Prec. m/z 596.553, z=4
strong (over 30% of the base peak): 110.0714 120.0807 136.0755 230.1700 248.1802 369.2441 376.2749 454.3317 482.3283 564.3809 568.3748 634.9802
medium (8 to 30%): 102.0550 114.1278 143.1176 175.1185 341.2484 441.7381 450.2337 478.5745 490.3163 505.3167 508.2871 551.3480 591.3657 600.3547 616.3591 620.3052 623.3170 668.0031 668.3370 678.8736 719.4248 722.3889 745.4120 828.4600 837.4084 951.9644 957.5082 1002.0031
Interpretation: (+229.16)-LC(+57.02)IEHVEEHGLDVDGLYR
Confidence in the match: 99%
Mods: a TMT 6/10/11-plex tag on the N-terminus and carbamidomethylation on C2
Monoisotopic mass: 2382.1841 Da
Share of listed intensity explained: 31%
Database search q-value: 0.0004
Organism: Gallus gallus
Observed mass: 2382.183 Da
Residues the ladder does not order: L1-I3, V6-E8, H9-G10, G15-Y17
Labelled peaks:
102.06  imm E
110.07  imm H
136.08  imm Y
175.12  y1
230.17  tag ion
441.74  b5++
478.57  b10+++
508.29  y4
616.36  b3
620.31  b8++
623.32  y5
722.39  y6
745.41  b4
837.41  y7

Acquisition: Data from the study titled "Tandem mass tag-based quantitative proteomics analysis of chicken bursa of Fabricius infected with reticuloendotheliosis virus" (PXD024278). Organism: Gallus gallus. Conditions of this sample: strain: specific-pathogen-free chicken; material: bursa of Fabricius; fraction: 5. Protease used: trypsin. These are HCD spectra acquired on Q Exactive Plus.